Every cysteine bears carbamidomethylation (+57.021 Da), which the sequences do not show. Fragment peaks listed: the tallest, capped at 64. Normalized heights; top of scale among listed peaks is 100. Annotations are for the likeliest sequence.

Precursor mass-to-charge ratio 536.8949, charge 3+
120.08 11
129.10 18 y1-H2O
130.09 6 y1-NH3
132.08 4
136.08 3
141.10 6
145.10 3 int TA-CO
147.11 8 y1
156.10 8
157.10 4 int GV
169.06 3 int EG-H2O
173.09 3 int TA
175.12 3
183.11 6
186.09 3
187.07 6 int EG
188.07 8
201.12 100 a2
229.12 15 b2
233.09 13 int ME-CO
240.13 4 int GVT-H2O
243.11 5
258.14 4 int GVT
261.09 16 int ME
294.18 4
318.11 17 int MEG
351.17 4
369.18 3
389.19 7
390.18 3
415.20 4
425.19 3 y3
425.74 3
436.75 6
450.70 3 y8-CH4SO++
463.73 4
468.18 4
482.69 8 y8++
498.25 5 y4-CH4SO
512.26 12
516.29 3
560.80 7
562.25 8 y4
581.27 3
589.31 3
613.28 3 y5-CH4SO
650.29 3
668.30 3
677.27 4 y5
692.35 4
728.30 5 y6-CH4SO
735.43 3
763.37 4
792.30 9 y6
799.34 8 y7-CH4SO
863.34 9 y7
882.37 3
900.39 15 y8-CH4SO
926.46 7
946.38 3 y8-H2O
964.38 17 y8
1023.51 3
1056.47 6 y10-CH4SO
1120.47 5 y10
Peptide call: DIMEGVTADDHMM[+15.9949]K 55%; alternatively DIMEGVTADDHM[+15.9949]MK 45%
Localization is not certain.
Neutral mass: 1607.663 Da

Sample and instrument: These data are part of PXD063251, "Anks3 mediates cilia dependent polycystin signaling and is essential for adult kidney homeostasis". The sample derives from Mus musculus. Sample details: strain: Pkd1 flox/flox; Pax8rtTA; TetOCre; material: primary kidney cell culture; extract: anti-Anks3 immunoprecipitate, 75 kDa gel band. Protease: trypsin. Measured on Q Exactive Plus.